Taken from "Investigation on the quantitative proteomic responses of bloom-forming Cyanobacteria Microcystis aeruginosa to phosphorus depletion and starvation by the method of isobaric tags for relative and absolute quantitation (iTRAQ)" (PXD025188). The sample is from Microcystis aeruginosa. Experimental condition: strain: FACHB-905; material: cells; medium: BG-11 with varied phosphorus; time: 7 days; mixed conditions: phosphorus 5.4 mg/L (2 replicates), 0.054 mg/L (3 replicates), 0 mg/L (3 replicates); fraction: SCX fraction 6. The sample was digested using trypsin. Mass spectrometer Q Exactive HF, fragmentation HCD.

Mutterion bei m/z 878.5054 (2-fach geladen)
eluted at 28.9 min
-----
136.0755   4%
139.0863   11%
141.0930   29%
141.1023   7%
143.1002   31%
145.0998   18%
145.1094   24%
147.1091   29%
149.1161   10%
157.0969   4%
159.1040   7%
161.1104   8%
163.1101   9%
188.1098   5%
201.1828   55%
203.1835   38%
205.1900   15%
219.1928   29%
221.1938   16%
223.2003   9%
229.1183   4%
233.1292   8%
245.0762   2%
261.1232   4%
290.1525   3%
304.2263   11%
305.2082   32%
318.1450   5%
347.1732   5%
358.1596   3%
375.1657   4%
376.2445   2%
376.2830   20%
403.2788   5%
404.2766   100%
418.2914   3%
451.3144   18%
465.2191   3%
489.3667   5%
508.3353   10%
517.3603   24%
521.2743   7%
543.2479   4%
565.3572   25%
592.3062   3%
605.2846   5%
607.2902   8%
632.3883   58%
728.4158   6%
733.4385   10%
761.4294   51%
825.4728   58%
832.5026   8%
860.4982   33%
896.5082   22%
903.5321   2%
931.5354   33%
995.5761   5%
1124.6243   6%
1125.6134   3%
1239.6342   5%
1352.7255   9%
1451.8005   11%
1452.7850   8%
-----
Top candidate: (itraq8)-VLDEVAPYGGK(itraq8) (confidence 0.99)
Mods: an iTRAQ 8-plex tag on the N-terminus and an iTRAQ 8-plex tag on K11
Mass error: -3.7 ppm
Share of listed intensity explained: 57%
Bonds covered: 10 of 10
Taxon: Microcystis aeruginosa
Order not shown by the fragments: none
Ion assignments:
m/z 404.2766: b(1)
m/z 632.3883: b(3)
m/z 825.4728: y(5)
m/z 761.4294: b(4)
m/z 860.4982: b(5)
m/z 931.5354: b(6)
m/z 305.2082: cleaved tag
m/z 565.3572: y(3)
m/z 517.3603: b(2)
m/z 896.5082: y(6)
m/z 376.2830: a(1)
m/z 451.3144: y(1)
m/z 733.4385: a(4)
m/z 508.3353: y(2)
m/z 1352.7255: y(10)
m/z 832.5026: a(5)
m/z 233.1292: internal-PY-CO
m/z 1124.6243: y(8)
m/z 728.4158: y(4)
m/z 995.5761: y(7)
m/z 489.3667: a(2)
m/z 1239.6342: y(9)
m/z 318.1450: internal-PYG
m/z 375.1657: internal-PYGG
m/z 261.1232: internal-PY
m/z 136.0755: Imm-Y
m/z 229.1183: internal-LD
m/z 358.1596: internal-LDE
m/z 245.0762: internal-DE